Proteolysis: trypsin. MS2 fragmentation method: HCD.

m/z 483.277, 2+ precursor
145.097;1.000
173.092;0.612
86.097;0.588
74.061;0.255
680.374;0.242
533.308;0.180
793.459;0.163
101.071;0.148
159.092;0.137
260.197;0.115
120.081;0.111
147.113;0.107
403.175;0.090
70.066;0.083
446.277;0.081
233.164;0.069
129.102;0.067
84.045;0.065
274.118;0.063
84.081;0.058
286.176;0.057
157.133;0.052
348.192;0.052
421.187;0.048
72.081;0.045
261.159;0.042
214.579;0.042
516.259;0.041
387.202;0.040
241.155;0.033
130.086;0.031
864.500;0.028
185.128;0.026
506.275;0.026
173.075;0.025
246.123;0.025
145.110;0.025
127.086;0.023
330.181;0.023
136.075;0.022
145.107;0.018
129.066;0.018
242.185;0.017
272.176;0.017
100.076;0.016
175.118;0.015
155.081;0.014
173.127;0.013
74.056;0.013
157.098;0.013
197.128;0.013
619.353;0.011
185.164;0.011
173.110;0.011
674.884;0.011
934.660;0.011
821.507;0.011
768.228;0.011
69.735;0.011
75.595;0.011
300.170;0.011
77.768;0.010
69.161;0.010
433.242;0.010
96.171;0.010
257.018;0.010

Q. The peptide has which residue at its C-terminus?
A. It is lysine (K).

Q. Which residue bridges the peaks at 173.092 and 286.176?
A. With a residue mass of 113.084, leucine or isoleucine (L/I) matches the gap of 113.084.

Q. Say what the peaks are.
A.
y1+ 147.113
y2+ 260.197
y3+ 446.277
y4+ 533.308
y5+ 680.374
y6+ 793.459
y7+ 864.500
b2+ 173.092
b3+ 286.176
b4+ 433.242
y1-H2O+ 129.102
y1-NH3+ 130.086
y2-H2O+ 242.185
b2-H2O+ 155.081
a1+ 74.061
a2+ 145.097
int AL-CO 157.133
int AL 185.128
int LF-CO 233.164
int SW-CO 246.123
int LF 261.159
int WL-CO 272.176
int SW 274.118
int WL 300.170
int LFS-H2O 330.181
int LFS 348.192
int SWL 387.202
int FSW-H2O 403.175
int FSW 421.187
imm K-NH3 84.081
imm L/I 86.097
imm F 120.081
imm W 159.092

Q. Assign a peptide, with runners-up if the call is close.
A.
#1 TALFSWLK [99%]

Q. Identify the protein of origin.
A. glutamate--tRNA ligase (PANT1444_LOCUS14954, A0A7S0EZM0, Phaeocystis antarctica), residues 32 to 39.

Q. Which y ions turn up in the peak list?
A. y1, y2, y3, y4, y5, y6 and y7.